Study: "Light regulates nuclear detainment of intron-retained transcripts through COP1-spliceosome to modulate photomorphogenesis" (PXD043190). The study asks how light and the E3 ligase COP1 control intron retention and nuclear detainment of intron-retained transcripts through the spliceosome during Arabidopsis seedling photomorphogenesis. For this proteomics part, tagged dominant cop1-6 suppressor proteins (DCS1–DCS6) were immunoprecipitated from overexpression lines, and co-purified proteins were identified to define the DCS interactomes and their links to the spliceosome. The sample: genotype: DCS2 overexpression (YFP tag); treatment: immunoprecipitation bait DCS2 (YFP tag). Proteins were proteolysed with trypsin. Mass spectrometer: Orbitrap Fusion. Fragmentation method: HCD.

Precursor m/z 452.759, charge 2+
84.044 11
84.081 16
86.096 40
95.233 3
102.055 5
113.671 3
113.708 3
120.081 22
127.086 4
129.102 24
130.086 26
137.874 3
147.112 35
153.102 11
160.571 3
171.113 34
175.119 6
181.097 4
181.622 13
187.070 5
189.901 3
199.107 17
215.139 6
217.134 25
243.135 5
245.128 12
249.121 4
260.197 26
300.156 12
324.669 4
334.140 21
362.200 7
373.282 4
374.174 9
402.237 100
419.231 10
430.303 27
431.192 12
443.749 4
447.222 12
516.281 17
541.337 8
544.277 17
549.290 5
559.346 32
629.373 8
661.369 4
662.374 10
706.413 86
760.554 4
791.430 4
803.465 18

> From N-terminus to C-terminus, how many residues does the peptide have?
8 residues long.

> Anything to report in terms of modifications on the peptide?
The answer is no.

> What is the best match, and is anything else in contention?
TPFEGLLK - 99%

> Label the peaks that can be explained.
84.044 immonium E-H2O, 84.081 immonium K-NH3, 86.096 immonium L/I, 102.055 immonium E, 120.081 immonium F, 129.102 y1-H2O, 130.086 y1-NH3, 147.112 y1, 171.113 a2, 181.097 b2-H2O, 187.070 int(EG), 199.107 b2, 217.134 int(PF-CO), 245.128 int(PF), 260.197 y2, 300.156 int(EGL), 334.140 int(FEG), 373.282 y3, 374.174 int(PFE), 402.237 y7(2+), 430.303 y4, 431.192 int(PFEG), 447.222 int(FEGL), 541.337 y5-H2O, 544.277 int(PFEGL), 559.346 y5, 706.413 y6, 803.465 y7